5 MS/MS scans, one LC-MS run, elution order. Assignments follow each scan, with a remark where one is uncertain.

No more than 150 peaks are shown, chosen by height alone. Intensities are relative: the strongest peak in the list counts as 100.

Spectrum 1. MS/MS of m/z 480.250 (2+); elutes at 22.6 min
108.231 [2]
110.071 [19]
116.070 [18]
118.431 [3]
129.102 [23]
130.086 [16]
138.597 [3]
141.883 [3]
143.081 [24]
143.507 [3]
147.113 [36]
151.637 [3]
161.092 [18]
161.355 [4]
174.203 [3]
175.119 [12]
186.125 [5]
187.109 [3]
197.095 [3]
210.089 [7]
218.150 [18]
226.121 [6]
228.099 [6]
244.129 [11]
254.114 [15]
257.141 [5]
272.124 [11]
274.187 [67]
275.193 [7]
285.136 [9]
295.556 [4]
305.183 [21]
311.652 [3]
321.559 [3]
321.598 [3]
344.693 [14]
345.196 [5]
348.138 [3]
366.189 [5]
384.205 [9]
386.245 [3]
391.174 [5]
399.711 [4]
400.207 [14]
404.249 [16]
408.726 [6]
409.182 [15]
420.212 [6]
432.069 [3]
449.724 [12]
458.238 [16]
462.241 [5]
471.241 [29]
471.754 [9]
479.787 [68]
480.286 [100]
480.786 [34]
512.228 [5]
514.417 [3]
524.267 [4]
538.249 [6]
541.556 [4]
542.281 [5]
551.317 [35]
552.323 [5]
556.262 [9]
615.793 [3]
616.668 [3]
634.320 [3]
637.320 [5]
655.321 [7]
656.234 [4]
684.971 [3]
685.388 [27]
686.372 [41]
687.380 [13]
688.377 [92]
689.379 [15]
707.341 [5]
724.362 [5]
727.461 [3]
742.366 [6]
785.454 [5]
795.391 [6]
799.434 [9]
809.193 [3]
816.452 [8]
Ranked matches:
1. (+42.01)-TQHFVSAK, 99%
Bond coverage: 7 of 7 | Order taken from the database: none
Assigned peaks: 147.113: y1; 218.150: y2; 305.183: y3; 404.249: y4; 551.317: y5; 688.377: y6; 344.693: y6++; 408.726: y7++; 272.124: b2; 409.182: b3; 655.321: b5; 129.102: y1-H2O; 130.086: y1-NH3; 386.245: y4-H2O; 399.711: y7-H2O++; 400.207: y7-NH3++; 254.114: b2-H2O; 391.174: b3-H2O; 538.249: b4-H2O; 116.070: a1; 244.129: a2; 471.241: precursor-H2O++; 187.109: internal VS; 257.141: internal HF-CO; 285.136: internal HF; 384.205: internal HFV; 110.071: H immonium; 345.196: y6++ M+1; 552.323: y5 M+1; 689.379: y6 M+1

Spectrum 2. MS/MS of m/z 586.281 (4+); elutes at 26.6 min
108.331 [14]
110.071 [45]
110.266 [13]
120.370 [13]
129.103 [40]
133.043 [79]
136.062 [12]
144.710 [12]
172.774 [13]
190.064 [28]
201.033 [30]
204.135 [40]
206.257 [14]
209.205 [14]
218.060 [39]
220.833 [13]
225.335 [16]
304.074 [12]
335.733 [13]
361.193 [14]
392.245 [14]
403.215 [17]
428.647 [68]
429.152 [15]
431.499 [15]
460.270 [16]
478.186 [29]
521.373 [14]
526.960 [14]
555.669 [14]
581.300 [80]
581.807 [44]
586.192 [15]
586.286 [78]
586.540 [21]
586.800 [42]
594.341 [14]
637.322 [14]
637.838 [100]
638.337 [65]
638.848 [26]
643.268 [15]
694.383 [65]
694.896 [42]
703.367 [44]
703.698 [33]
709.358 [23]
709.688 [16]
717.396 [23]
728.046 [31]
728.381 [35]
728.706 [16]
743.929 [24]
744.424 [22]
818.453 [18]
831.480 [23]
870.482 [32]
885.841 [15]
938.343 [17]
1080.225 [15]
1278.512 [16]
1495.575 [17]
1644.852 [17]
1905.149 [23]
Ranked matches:
1. C(+57.02)GQEEHDVLLSNEEDRKVGK, 90%
Bond coverage: 8 of 19 | Order taken from the database: Q3-D7, S11-E13, E14-V18, G19-K20
Assigned peaks: 204.135: y2; 831.480: y7; 581.300: y10++; 637.838: y11++; 694.383: y12++; 743.929: y13++; 728.046: y19+++; 218.060: b2; 428.647: b7++; 478.186: b8++; 129.103: y1-H2O; 938.343: b8-NH3; 133.043: a1; 190.064: a2; 586.286: precursor++++; 110.071: H immonium; 429.152: b7++ M+1; 581.807: y10++ M+1; 586.540: precursor++++ M+1; 638.337: y11++ M+1; 728.381: y19+++ M+1

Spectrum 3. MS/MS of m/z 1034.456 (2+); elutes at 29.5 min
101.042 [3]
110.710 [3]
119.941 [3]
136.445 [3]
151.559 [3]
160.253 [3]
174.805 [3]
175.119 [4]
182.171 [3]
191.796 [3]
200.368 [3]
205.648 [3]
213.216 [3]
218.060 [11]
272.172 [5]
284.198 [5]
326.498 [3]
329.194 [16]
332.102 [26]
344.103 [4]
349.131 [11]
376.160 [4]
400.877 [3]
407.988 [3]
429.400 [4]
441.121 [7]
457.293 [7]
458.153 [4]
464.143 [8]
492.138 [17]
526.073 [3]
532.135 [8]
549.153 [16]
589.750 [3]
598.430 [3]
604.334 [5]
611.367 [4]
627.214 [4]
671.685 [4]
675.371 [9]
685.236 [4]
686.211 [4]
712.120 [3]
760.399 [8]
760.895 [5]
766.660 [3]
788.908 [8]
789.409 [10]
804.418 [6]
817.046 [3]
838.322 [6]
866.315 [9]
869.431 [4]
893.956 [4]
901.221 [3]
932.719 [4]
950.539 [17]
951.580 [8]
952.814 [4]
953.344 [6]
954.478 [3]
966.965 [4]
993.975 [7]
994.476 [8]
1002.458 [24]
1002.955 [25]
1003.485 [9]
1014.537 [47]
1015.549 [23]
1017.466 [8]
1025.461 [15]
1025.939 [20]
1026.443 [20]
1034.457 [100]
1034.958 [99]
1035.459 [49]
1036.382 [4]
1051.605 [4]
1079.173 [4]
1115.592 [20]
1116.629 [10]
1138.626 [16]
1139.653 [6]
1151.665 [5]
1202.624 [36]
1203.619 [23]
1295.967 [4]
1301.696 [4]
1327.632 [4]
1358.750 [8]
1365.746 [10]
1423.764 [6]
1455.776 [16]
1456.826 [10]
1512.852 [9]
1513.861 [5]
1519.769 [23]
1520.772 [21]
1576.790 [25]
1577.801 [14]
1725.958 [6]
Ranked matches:
1. C(+57.02)GNC(+57.02)GPGYSTPLEAM(+15.99)KGPR, 99%
Bond coverage: 14 of 18 | Order taken from the database: C1-G2, P6-Y8, P11-L12
Assigned peaks: 175.119: y1; 272.172: y2; 329.194: y3; 457.293: y4; 604.334: y5; 675.371: y6; 804.418: y7; 1014.537: y9; 1115.592: y10; 1202.624: y11; 1519.769: y14; 760.399: y14++; 1576.790: y15; 788.908: y15++; 218.060: b2; 332.102: b3; 492.138: b4; 549.153: b5; 953.344: b9; 611.367: y6-CH4SO; 950.539: y9-CH4SO; 1138.626: y11-CH4SO; 1301.696: y12-CH4SO; 532.135: b5-NH3; 686.211: b7-NH3; 1036.382: b10-H2O; 464.143: a4; 1002.458: precursor-CH4SO++; 1025.461: precursor-H2O++; 1025.939: precursor-NH3++; 1034.457: precursor++; 760.895: y14++ M+1; 789.409: y15++ M+1; 1002.955: precursor-CH4SO++ M+1; 1015.549: y9 M+1; 1026.443: precursor-NH3++ M+1; 1034.958: precursor++ M+1; 1035.459: precursor++ M+2; 1203.619: y11 M+1; 1520.772: y14 M+1; 1577.801: y15 M+1

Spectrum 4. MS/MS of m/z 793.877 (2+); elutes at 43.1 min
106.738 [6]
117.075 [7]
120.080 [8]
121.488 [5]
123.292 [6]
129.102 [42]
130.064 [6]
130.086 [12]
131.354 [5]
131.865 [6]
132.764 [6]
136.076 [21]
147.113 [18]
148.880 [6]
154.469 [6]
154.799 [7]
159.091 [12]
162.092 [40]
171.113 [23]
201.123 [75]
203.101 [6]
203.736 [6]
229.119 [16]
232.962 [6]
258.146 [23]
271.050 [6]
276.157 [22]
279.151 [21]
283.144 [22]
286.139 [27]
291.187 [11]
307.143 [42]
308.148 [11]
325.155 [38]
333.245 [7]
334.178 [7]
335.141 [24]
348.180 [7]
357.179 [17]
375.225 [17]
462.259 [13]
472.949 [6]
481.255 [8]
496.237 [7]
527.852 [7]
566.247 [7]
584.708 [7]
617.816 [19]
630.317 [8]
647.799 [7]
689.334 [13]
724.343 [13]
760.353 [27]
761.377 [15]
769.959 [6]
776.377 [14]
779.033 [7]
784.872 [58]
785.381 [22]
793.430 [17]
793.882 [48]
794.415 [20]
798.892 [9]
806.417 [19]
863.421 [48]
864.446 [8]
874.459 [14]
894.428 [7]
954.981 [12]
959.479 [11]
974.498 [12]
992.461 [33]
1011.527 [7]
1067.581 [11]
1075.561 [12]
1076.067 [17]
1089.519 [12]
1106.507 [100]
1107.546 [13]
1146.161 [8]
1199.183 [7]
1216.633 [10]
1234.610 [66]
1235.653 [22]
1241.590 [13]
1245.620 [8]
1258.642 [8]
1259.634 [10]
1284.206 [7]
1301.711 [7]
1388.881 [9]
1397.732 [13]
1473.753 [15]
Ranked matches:
1. (+42.01)-FYKNEGGTWSVEK, 99%
Bond coverage: 9 of 12 | Order taken from the database: F1-Y2, G7-W9
Assigned peaks: 147.113: y1; 276.157: y2; 375.225: y3; 462.259: y4; 806.417: y7; 863.421: y8; 992.461: y9; 1106.507: y10; 1234.610: y11; 617.816: y11++; 481.255: b3; 724.343: b5; 129.102: y1-H2O; 130.086: y1-NH3; 258.146: y2-H2O; 630.317: y5-H2O; 335.141: b2-H2O; 647.799: b11-NH3++; 162.092: a1; 325.155: a2; 784.872: precursor-H2O++; 793.882: precursor++; 201.123: internal VE-CO; 229.119: internal VE; 120.080: F immonium; 136.076: Y immonium; 159.091: W immonium

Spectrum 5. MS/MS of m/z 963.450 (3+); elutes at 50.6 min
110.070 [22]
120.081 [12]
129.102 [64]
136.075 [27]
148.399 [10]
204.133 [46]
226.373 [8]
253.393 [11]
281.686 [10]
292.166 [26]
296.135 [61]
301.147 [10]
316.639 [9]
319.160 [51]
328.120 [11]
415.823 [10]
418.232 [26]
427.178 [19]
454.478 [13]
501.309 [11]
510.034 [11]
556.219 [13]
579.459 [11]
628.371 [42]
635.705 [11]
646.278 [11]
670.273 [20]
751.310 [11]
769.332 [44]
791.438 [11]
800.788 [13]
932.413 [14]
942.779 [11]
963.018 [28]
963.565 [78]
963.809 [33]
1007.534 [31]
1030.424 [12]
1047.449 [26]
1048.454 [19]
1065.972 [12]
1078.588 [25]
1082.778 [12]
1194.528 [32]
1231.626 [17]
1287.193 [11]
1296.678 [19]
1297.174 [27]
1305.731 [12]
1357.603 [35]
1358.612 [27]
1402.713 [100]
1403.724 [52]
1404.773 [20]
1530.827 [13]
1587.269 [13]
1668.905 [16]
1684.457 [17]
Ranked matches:
1. GTHMENVYDFYKPNLASEYPIVDGK as its M+1 isotope, 75%
2. GTHMENVYDFYKPN(+0.98)LASEYPIVDGK, 10%
Assigned peaks under the best match: 204.133: y2; 319.160: y3; 418.232: y4; 628.371: y6; 791.438: y7; 1402.713: y13; 1530.827: y14; 296.135: b3; 427.178: b4; 556.219: b5; 670.273: b6; 769.332: b7; 129.102: y1-H2O; 301.147: y3-H2O; 751.310: b7-H2O; 932.413: b16-NH3++; 292.166: internal YK; 110.070: H immonium; 120.081: F immonium; 136.075: Y immonium; 1403.724: y13 M+1

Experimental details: The analysed material came from Homo sapiens. Peptides were produced with trypsin as the protease. Acquired with HCD fragmentation.